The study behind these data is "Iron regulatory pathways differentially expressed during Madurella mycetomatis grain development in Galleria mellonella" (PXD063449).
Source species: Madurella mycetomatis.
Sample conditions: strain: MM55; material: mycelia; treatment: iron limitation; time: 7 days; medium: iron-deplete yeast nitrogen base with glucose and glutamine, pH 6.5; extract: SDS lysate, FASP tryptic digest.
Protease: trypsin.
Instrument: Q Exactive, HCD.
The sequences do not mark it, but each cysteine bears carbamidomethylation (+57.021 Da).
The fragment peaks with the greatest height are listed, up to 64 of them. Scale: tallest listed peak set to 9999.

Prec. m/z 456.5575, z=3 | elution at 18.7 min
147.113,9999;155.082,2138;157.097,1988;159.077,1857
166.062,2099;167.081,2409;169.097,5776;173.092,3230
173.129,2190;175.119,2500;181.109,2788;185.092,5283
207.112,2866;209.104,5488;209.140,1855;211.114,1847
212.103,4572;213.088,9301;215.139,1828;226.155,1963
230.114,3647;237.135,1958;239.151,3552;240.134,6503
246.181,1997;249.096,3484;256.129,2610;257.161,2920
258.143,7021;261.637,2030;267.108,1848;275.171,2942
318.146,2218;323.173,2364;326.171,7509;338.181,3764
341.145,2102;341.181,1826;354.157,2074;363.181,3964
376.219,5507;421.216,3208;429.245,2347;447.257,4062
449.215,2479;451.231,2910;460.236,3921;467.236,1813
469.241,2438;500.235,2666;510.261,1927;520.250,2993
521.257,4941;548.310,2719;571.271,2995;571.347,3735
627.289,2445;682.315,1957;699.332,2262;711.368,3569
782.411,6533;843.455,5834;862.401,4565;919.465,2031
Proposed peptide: M[Oxidation]TTVHAYTATQK
Estimated confidence: 99%
Theoretical neutral mass: 1366.6551 Da | Precursor error: -3.2 ppm | Explained intensity: 30% | Cleavages seen: 8 of 11 | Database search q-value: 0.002 | From protein: Glyceraldehyde-3-phosphate dehydrogenase (MMYC01_202119, G0Z838) | Protein positions: 174-185 | Specificity: one end was not made by the enzyme | Order not shown by the fragments: M1-V4
Assignments:
147.113: y_1
258.143: y_2-NH3
782.411: y_7
376.219: y_3
185.092: b_2-CH4SO
447.257: y_4
460.236: y_8 2+
338.181: internal TVH
711.368: y_6
275.171: y_2
257.161: y_2-H2O
451.231: y_8-H2O 2+
548.310: y_5
429.245: y_4-H2O
919.465: y_8